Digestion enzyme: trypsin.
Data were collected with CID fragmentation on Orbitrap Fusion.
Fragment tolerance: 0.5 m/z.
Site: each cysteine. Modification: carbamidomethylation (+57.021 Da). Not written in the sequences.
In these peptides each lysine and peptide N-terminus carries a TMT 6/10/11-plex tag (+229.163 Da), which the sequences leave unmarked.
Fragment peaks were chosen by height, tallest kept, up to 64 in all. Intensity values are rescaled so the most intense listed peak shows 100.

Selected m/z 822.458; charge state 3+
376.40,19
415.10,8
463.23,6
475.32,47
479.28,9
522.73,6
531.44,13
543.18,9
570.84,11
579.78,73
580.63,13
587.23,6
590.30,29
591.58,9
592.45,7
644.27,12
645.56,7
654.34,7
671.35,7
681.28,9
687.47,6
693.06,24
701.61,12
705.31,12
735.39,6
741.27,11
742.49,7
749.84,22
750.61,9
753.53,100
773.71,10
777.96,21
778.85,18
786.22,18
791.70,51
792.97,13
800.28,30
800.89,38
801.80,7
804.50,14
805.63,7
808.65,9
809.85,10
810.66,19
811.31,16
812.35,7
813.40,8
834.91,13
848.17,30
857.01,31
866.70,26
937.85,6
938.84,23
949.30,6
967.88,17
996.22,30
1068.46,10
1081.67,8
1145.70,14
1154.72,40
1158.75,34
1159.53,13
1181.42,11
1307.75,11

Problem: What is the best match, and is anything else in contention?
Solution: KNQAGSNPENTIYDVK
Confidence: high

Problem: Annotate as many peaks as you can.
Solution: y1 376.40; y2 475.32; y3 590.30; y4 753.53; y5 866.70; y6 967.88; y7 1081.67; y9 1307.75; y9++ 654.34; b2 701.61; b5++ 479.28; b7 1158.75; b7++ 579.78; b9++ 693.06; b10++ 749.84; b11++ 800.89; b12++ 857.01; b13++ 938.84; b14++ 996.22; y4-H2O 735.39; y9-H2O++ 645.56; b11-H2O++ 791.70; b12-H2O++ 848.17

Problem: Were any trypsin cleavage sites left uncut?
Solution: 1 altogether: after K1.